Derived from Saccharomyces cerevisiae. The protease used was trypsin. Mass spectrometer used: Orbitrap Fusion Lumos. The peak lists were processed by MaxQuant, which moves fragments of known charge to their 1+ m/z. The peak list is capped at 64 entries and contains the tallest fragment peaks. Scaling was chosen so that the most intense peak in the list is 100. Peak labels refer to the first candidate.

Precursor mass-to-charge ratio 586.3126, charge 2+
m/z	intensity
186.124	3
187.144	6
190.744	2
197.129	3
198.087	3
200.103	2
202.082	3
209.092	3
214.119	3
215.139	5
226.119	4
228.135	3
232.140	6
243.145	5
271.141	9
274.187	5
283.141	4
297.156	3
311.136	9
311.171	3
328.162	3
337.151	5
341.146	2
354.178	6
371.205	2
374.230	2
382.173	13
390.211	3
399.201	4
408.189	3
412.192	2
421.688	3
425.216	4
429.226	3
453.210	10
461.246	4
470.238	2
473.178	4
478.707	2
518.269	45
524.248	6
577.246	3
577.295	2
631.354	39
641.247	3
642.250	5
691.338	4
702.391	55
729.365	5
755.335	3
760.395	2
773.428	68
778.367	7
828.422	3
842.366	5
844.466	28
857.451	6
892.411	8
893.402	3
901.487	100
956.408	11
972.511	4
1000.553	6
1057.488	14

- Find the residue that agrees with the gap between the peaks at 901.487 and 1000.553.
  The observed gap, 99.066, agrees with the residue mass of valine (V), 99.068.

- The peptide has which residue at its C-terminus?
  Arginine (R)

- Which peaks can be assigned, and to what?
  461.246 [y4], 518.269 [y5 +G], 631.354 [y6 +L], 702.391 [y7 +A], 773.428 [y8 +A], 844.466 [y9 +A], 901.487 [y10 +G], 1000.553 [y11 +V], 271.141 [b3 +GNV], 328.162 [b4 +G], 399.201 [b5 +A], 470.238 [b6 +A], 311.136 [b4-NH3], 382.173 [b5-NH3], 453.210 [b6-NH3], 524.248 [b7-NH3], 243.145 [a3], 371.205 [a5], 186.124 [internal NV-CO], 200.103 [internal GAA], 214.119 [internal NV], 228.135 [internal VGA]

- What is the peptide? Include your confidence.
  GNVGAAALGNATR - 98%

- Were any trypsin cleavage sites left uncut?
  Missed sites: 0.